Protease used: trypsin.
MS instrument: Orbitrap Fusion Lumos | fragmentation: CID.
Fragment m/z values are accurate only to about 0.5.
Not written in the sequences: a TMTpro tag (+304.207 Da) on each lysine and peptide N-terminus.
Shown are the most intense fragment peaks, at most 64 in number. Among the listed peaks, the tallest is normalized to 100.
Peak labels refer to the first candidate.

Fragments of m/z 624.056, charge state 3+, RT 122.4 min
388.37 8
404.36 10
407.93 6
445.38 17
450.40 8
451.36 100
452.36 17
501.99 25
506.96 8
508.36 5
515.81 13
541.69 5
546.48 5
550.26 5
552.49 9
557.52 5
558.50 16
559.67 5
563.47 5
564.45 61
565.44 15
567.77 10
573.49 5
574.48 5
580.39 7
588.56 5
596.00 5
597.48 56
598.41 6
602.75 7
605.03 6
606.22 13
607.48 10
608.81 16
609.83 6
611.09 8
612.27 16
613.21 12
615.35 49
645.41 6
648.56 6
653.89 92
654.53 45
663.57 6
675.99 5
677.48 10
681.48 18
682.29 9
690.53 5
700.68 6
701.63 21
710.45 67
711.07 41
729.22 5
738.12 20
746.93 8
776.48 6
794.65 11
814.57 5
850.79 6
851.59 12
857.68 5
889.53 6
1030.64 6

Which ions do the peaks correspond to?
451.36 y1 +K | 564.45 y2 +L | 677.48 y3 +I | 404.36 b1 +V | 814.57 b5 | 407.93 b5(2+) | 1030.64 b7 +TD | 515.81 b7(2+) | 597.48 b8(2+) +Y | 653.89 b9(2+) +I | 710.45 b10(2+) +L | 546.48 y2-18 | 701.63 b4 or b10-18(2+) | 452.36 y1 13C | 565.44 y2 13C

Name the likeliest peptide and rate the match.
{"VPSLLTDYILK": "99%"}